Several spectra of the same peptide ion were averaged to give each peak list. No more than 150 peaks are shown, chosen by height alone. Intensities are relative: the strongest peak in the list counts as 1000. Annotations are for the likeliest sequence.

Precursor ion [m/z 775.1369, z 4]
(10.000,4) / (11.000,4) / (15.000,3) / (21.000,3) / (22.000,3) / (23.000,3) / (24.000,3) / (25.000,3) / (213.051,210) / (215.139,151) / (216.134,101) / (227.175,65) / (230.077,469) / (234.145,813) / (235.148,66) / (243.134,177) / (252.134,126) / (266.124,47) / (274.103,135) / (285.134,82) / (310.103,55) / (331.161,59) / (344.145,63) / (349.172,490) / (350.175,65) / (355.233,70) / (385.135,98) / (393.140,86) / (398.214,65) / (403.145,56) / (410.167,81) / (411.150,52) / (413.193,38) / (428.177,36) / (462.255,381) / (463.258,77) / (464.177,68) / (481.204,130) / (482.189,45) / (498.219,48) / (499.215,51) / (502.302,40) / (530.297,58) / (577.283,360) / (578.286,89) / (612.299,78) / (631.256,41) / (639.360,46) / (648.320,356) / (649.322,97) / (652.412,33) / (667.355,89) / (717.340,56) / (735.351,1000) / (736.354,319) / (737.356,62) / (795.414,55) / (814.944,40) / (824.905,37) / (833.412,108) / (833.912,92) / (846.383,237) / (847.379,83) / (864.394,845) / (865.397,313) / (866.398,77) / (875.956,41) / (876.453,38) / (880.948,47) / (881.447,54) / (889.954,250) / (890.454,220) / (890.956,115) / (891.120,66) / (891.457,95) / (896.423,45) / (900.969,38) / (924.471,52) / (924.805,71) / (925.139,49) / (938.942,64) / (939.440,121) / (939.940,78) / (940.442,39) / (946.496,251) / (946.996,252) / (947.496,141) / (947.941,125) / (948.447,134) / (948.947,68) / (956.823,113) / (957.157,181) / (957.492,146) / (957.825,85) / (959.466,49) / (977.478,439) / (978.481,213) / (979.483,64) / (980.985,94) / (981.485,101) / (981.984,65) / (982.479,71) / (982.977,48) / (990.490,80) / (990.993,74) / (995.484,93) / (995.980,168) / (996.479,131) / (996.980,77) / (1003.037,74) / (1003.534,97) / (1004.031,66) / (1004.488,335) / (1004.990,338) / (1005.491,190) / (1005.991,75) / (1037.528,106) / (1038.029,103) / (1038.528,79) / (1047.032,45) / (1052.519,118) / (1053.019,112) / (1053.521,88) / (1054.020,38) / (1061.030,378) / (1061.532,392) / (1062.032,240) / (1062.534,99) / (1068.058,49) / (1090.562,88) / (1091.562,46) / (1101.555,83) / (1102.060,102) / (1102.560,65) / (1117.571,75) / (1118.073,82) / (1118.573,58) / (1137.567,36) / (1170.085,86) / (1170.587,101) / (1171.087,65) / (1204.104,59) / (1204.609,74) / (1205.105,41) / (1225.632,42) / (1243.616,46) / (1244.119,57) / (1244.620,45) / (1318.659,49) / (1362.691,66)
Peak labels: 234.145 y2 +SK, 349.172 y3 +D, 462.255 y4 +I, 577.283 y5 +D, 648.320 y6 +A, 735.351 y7 +S, 864.394 y8 +E, 977.478 y9 +L, 1090.562 y10 +L, 814.944 y15 2+, 900.969 y17 2+ +GD, 980.985 y18 2+ +C[+57.0215], 1037.528 y19 2+ +L, 1101.555 y20 2+ +Q, 1170.085 y21 2+ +H, 1243.616 y22 2+ +F, 924.471 y25 3+ +TAL, 956.823 y26 3+ +P, 230.077 b2 +DN, 428.177 b4 +PT, 499.215 b5 +A, 612.299 b6 +L, 896.423 b8 +FH, 1137.567 b10 +QL, 947.941 b17 2+, 1004.488 b18 2+ +L, 1061.030 b19 2+ +L, 1117.571 b20 2+ +L, 216.134 y2-H2O, 331.161 y3-H2O, 717.340 y7-H2O, 846.383 y8-H2O, 959.466 y9-H2O, 213.051 b2-NH3, 310.103 b3-NH3, 410.167 b4-H2O, 411.150 b4-NH3, 481.204 b5-H2O, 482.189 b5-NH3, 938.942 b17-H2O 2+, 939.440 b17-NH3 2+, 995.484 b18-H2O 2+, 995.980 b18-NH3 2+, 1052.519 b19-NH3 2+, 215.139 internal-TL, 227.175 internal-LL, 243.134 internal-LE, 266.124 internal-HQ, 274.103 internal-SAD, 285.134 internal-FH, 344.145 internal-DID, 398.214 internal-LFH, 403.145 internal-ESAD, 413.193 internal-FHQ, 530.297 internal-PTALF, 667.355 internal-PTALFH, 235.148 y2 iso1, 350.175 y3 iso1, 463.258 y4 iso1, 578.286 y5 iso1, 649.322 y6 iso1, 736.354 y7 iso1, 737.356 y7 iso2, 847.379 y8-H2O iso1, 865.397 y8 iso1, 866.398 y8 iso2, 924.805 y25 3+ iso1, 925.139 y25 3+ iso2, 939.940 b17-NH3 2+ iso1, 940.442 b17-NH3 2+ iso2, 948.447 b17 2+ iso1, 948.947 b17 2+ iso2, 957.157 y26 3+ iso1, 957.492 y26 3+ iso2, 957.825 y26 3+ iso3, 978.481 y9 iso1, 979.483 y9 iso2, 981.485 y18 2+ iso1, 981.984 y18 2+ iso2, 982.479 y18 2+ iso3, 996.479 b18-NH3 2+ iso1, 996.980 b18-NH3 2+ iso2, 1004.990 b18 2+ iso1, 1005.491 b18 2+ iso2, 1005.991 b18 2+ iso3, 1038.029 y19 2+ iso1, 1038.528 y19 2+ iso2, 1053.019 b19-NH3 2+ iso1, 1053.521 b19-NH3 2+ iso2, 1054.020 b19-NH3 2+ iso3, 1061.532 b19 2+ iso1, 1062.032 b19 2+ iso2, 1062.534 b19 2+ iso3, 1091.562 y10 iso1, 1102.060 y20 2+ iso1, 1102.560 y20 2+ iso2, 1118.073 b20 2+ iso1, 1118.573 b20 2+ iso2, 1170.587 y21 2+ iso1, 1171.087 y21 2+ iso2, 1244.119 y22 2+ iso1, 1244.620 y22 2+ iso2
Plausible peptides:
1. DNPTALFHQLC[+57.0215]GDRPATLLLESADIDSK | near certain, 99%
Modified residues: carbamidomethylation on C11; Chemical formula: C133H213N37O46S; Monoisotopic mass: 3096.5186 Da; Cleavages seen: 21 of 27; Protein: Anthranilate synthase component 1 (trpE, P00895); Position in protein: 19-46; Stretches of unproven order: D1-N2, G12-D13, R14-T17, S27-K28

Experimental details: The analysed material came from Escherichia coli. Fragmentation = HCD.